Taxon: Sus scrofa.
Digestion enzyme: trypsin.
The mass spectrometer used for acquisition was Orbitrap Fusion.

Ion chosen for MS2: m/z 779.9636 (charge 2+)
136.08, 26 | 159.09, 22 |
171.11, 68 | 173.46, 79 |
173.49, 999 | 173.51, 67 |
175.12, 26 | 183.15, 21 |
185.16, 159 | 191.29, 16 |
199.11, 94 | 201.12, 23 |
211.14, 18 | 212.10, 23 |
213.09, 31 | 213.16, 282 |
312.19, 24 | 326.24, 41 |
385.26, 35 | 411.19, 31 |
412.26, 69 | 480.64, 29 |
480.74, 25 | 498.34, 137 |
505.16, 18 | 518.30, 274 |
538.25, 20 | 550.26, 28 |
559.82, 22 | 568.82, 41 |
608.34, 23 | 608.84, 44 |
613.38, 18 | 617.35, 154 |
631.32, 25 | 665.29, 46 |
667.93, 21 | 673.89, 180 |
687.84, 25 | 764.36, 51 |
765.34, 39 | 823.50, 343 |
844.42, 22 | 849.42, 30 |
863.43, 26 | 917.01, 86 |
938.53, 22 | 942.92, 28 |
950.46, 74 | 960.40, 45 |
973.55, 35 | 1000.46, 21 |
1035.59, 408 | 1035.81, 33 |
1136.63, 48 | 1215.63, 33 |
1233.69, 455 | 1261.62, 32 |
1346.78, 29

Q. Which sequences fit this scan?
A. {"LVLPTPDPLDLPLR": "confident"}

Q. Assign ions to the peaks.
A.
  171.11 int. PT-CO
  175.12 y1
  183.15 int. LP-CO
  185.16 a2
  199.11 int. PT
  211.14 int. LP
  213.09 int. PD
  213.16 b2
  312.19 int. LPT
  326.24 b3
  385.26 y3
  411.19 int. PTPD
  412.26 y7++
  498.34 y4
  518.30 y9++
  538.25 int. PDPLD
  568.82 y10++
  608.34 y11-H2O++
  617.35 y11++
  673.89 y12++
  823.50 y7
  938.53 y8
  1035.59 y9
  1136.63 y10
  1233.69 y11
  1346.78 y12

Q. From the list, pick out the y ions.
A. y1, y3, y4, y7, y8, y9, y10, y11 and y12.

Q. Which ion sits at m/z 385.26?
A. The signal at m/z 385.26 corresponds to y3, namely the last 3 residues (PLR), charge 1+.

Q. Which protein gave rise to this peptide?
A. SKI2 subunit of superkiller complex (SKIC2, A0ABB5UQS1), residues 7 to 20; the same sequence is also encoded elsewhere (other genes: 3).